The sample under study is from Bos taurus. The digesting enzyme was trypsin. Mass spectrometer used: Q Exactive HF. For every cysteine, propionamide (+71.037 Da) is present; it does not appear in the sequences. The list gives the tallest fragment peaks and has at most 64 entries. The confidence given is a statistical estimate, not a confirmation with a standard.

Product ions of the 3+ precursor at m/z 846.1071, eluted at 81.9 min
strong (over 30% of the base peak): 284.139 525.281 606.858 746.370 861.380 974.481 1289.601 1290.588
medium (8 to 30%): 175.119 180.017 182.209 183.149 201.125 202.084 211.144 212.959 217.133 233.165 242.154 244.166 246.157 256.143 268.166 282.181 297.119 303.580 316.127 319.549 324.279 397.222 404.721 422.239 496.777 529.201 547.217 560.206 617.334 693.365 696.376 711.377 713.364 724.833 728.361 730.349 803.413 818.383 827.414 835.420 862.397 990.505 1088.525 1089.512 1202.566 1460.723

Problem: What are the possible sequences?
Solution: GVPWLQSVPIAVSNNIDEEELAR (99%)

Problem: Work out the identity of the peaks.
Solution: {"175.119": "y_1", "246.157": "y_2", "746.370": "y_6", "974.481": "y_8", "1088.525": "y_9", "1202.566": "y_10", "1289.601": "y_11", "730.349": "y_13^2", "835.420": "y_15^2", "728.361": "y_6-18", "282.181": "PIA internal", "316.127": "SNN internal", "397.222": "PWL internal", "525.281": "PWLQ internal"}

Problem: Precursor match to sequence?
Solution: The calculated m/z comes out at 846.1062, for an error of +1.0 ppm.